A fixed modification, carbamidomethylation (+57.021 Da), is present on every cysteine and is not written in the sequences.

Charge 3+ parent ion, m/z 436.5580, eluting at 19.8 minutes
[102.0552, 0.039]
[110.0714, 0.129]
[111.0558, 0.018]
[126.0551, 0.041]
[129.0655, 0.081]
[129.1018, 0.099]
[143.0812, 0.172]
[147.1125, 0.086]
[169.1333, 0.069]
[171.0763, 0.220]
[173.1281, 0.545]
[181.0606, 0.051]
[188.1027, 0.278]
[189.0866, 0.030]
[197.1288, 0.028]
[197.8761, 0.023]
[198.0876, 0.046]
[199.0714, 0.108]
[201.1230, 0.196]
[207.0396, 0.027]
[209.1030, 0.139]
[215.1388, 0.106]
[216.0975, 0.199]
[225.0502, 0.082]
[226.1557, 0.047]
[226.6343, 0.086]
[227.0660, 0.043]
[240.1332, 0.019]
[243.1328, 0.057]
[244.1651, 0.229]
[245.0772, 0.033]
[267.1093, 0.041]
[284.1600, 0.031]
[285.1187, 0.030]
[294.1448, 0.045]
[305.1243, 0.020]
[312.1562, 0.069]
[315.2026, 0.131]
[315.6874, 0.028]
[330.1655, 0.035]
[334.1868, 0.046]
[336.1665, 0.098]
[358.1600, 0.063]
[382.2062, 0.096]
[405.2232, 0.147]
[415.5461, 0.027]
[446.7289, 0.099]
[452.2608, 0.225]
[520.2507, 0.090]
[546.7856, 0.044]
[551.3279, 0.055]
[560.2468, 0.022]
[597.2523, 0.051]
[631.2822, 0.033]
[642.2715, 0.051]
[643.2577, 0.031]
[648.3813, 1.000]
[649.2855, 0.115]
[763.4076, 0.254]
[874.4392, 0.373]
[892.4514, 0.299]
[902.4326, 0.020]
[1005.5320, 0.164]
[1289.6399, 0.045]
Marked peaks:
ion	m/z
y1 +K	147.1125
y2 +P	244.1651
y3 +A	315.2026
y4 +H	452.2608
y4^2	226.6343
y5 +V	551.3279
y6 +P	648.3813
y7 +D	763.4076
y7^2	382.2062
y8 +E	892.4514
y8^2	446.7289
y9 +L	1005.5320
y10^2 +S	546.7856
b2 +NT	216.0975
y1-18	129.1018
y2-18	226.1557
y8-18	874.4392
b2-18	198.0876
b2-17	199.0714
b3-18	285.1187
b6-18	642.2715
b6-17	643.2577
a2	188.1027
int(PV-28)	169.1333
int(TS-18)	171.0763
int(SL-28)	173.1281
int(TS)	189.0866
int(PV)	197.1288
int(SL)	201.1230
int(HA)	209.1030
int(LE-28)	215.1388
int(ED-18)	227.0660
int(LE)	243.1328
int(ED)	245.0772
int(DPV)	312.1562
int(SLE)	330.1655
int(PVH)	334.1868
int(LED)	358.1600
int(PVHA)	405.2232
E immonium	102.0552
H immonium	110.0714
Putative peptide: NTSLEDPVHAPK
How sure: 0.99
Mods: none
Chemical formula: C56H90N16O20
Precursor error: +0.3 ppm
Share of listed intensity explained: 84%
Cleavages seen: 10 of 11
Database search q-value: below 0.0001
From protein: TATA-binding protein-associated factor mot1 (SMACR_02000, A0A8S8ZLZ6)
Residues: 1607-1618
Taxon: Sordaria macrospora
Stretches of unproven order: N1-T2

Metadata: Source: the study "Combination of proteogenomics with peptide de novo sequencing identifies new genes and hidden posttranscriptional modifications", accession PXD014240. Species of origin: Sordaria macrospora. Sample details: strain: R19027 (wild type); genotype: wild type; genome: PRJNA391581; material: mycelium; time: 7 days; medium: BMM liquid medium; method: trypsin digestion, pH 8. The peptides result from digestion with trypsin.